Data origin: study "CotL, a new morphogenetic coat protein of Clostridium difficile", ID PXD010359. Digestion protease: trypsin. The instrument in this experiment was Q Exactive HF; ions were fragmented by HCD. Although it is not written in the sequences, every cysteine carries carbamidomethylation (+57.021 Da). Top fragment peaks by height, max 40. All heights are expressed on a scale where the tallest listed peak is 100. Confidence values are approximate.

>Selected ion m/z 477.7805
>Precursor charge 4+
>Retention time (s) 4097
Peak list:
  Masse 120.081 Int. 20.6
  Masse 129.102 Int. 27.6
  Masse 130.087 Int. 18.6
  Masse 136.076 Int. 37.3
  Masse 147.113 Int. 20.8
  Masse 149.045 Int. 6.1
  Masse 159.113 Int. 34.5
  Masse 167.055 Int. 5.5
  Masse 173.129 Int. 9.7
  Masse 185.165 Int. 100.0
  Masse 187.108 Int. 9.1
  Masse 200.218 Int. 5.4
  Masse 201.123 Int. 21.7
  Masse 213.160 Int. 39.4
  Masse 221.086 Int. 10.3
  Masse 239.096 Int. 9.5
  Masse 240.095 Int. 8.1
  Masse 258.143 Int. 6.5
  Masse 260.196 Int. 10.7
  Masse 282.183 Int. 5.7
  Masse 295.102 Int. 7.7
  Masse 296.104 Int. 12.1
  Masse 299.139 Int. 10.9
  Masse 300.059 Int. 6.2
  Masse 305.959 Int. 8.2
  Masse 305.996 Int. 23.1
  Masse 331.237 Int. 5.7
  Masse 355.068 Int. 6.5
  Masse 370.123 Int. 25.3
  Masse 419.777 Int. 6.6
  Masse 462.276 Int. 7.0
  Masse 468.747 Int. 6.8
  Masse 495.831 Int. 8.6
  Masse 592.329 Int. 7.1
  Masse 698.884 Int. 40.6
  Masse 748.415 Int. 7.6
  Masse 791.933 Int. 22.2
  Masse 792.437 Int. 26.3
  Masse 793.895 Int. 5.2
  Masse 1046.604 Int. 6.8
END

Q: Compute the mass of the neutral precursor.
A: In daltons, 1907.093, from (m/z − 1.00728) × 4.

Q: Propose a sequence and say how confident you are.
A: IVLSVAAAHDKEVLMAIK, 99%

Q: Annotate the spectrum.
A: y1 = 147.113 | y2 = 260.196 | y3 = 331.237 | y4 = 462.276 | y9 = 1046.604 | y10^2 = 592.329 | y13^2 = 698.884 | y14^2 = 748.415 | y15^2 = 791.933 | b2 = 213.160 | y1-H2O = 129.102 | y1-NH3 = 130.087 | a2 = 185.165 | int(SV-CO) = 159.113 | int(LS-CO) = 173.129 | int(SV) = 187.108 | int(LS) = 201.123 | int(KE) = 258.143 | y15^2+i = 792.437